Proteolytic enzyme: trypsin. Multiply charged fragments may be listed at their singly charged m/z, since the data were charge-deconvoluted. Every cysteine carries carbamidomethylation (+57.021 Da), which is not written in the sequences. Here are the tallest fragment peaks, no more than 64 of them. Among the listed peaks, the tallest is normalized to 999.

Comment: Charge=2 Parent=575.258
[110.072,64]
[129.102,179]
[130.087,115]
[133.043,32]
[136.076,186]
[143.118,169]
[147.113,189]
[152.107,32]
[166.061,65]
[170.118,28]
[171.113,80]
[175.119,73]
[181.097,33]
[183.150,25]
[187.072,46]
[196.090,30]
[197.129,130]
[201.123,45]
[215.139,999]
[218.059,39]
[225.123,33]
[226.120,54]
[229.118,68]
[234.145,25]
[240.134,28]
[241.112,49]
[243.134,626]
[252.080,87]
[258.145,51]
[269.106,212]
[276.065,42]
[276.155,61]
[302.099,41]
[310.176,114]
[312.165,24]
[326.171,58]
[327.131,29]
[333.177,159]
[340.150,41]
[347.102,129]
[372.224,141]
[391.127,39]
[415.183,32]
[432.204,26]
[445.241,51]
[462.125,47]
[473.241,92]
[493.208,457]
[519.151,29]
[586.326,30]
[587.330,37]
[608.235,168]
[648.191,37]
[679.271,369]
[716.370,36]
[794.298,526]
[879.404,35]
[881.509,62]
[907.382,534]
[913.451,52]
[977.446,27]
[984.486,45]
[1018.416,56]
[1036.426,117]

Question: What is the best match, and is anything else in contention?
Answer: LEIDADCGEK [confident]

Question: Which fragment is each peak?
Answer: 129.102 y1-H2O, 130.087 y1-NH3, 133.043 imm. C(cam), 147.113 y1, 187.072 DA internal, 201.123 ID-CO internal, 215.139 a2, 218.059 CG internal, 225.123 b2-H2O, 229.118 ID internal, 243.134 b2, 258.145 y2-H2O, 276.065 DC internal, 276.155 y2, 302.099 DAD internal, 333.177 y3, 347.102 ADC internal, 415.183 IDAD internal, 462.125 DADC internal, 493.208 y4, 608.235 y5, 679.271 y6, 794.298 y7, 907.382 y8, 1018.416 y9-H2O, 1036.426 y9

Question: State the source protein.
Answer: LOW QUALITY PROTEIN: pseudouridylate synthase 7 homolog (LOC118282261, A0A9R0ETB9, Spodoptera frugiperda), residues 769 to 778.